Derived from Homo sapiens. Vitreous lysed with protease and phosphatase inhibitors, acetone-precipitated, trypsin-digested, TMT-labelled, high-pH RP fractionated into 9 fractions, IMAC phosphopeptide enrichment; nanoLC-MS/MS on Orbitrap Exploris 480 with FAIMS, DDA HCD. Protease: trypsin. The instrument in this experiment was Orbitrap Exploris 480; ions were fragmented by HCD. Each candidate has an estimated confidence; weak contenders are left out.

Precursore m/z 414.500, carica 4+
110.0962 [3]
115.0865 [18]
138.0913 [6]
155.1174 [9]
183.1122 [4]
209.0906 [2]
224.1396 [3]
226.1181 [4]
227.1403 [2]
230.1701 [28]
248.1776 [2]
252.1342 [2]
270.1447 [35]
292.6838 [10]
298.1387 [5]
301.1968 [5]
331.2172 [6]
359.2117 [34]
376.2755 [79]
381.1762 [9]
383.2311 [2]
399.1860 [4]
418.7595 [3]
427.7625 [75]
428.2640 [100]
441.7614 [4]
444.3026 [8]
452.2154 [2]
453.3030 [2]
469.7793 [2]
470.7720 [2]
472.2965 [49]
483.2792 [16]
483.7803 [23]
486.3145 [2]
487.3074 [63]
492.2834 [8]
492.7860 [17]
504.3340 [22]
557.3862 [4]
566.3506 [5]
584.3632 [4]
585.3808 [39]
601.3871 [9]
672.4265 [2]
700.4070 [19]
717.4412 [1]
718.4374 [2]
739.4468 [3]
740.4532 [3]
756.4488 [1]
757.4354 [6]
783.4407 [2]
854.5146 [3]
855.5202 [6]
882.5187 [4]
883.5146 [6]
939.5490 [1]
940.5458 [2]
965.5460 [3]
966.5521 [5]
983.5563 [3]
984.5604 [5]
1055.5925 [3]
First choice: no reliable match